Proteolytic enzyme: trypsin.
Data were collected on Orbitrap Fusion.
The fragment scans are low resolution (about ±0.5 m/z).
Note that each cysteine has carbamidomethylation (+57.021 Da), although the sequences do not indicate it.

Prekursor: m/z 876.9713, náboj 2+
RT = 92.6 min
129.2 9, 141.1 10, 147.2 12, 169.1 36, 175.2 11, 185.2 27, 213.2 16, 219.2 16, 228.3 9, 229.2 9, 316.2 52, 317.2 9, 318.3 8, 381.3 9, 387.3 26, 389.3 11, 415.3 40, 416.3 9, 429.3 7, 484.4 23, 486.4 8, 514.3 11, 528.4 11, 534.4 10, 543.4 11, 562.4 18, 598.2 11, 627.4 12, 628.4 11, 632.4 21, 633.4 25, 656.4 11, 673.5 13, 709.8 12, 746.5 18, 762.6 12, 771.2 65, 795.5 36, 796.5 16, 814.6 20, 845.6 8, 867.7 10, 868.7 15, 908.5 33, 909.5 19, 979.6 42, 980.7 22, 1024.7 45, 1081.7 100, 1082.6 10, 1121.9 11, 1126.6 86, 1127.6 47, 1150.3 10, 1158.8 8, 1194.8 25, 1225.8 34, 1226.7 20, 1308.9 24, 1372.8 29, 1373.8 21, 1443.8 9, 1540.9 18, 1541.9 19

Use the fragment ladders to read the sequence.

With m/z 876.9713 and charge 2+, the precursor has a neutral mass of 1751.928 Da.

y-ion series, C-terminus onward, starting at 19.018 (water plus a proton):
y1 147.2: +128.2 = K/Q
y3 389.3: +242.1 = perhaps E + L/I, or K/Q + N (order unknown)
y5 632.4: +243.1 = perhaps D + K/Q, or E + N, or G + W, or R + S (order unknown)
y6 795.5: +163.1 = Y
y7 908.5: +113.0 = L/I
y8 979.6: +71.1 = A
y9 1126.6: +147.0 = F
y10 1225.8: +99.2 = V
y11 1372.8: +147.0 = F
y12 1443.8: +71.0 = A
y13 1540.9: +97.1 = P
Interval from the last y ion to the full peptide (MH+): 212.0 = perhaps D + P, or L/I + V (order unknown)

b series | from N-terminus | start H+ (1.007):
b2 213.2: +212.2 = perhaps D + P, or L/I + V (order unknown)
b4 381.3: +168.1 = perhaps A + P (order unknown)
b5 528.4: +147.1 = F
b6 627.4: +99.0 = V
b8 845.6: +218.2 = perhaps A + F, or A + M(+15.99), or M + S (order unknown)
b10 1121.9: +276.3 = perhaps E + F, or E + M(+15.99), or L/I + Y (order unknown)

These steps get as far as <gap 212.2>PAFVFALY<gap 243.1><gap 242.1>(K/Q), leaving the gaps open. Mass does not tell L from I, so L stands for either.

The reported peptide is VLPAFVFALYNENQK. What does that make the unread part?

VL accounts for the 212.2 gap (calc. 212.152).
NE accounts for the 243.1 gap (calc. 243.086).
NQ accounts for the 242.1 gap (calc. 242.102).
Total: 1751.925 Da calculated, 1751.928 Da from the precursor.

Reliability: 99%
Ion assignments:
m/z 129.2: y(1)-H2O
m/z 147.2: y(1)
m/z 185.2: a(2)
m/z 213.2: b(2)
m/z 381.3: b(4)
m/z 389.3: y(3)
m/z 528.4: b(5)
m/z 627.4: b(6)
m/z 632.4: y(5)
m/z 746.5: a(7)
m/z 771.2: y(13)^2+
m/z 795.5: y(6)
m/z 796.5: y(6) iso1
m/z 845.6: b(8)
m/z 908.5: y(7)
m/z 909.5: y(7) iso1
m/z 979.6: y(8)
m/z 980.7: y(8) iso1
m/z 1121.9: b(10)
m/z 1126.6: y(9)
m/z 1127.6: y(9) iso1
m/z 1225.8: y(10)
m/z 1226.7: y(10) iso1
m/z 1372.8: y(11)
m/z 1373.8: y(11) iso1
m/z 1443.8: y(12)
m/z 1540.9: y(13)
m/z 1541.9: y(13) iso1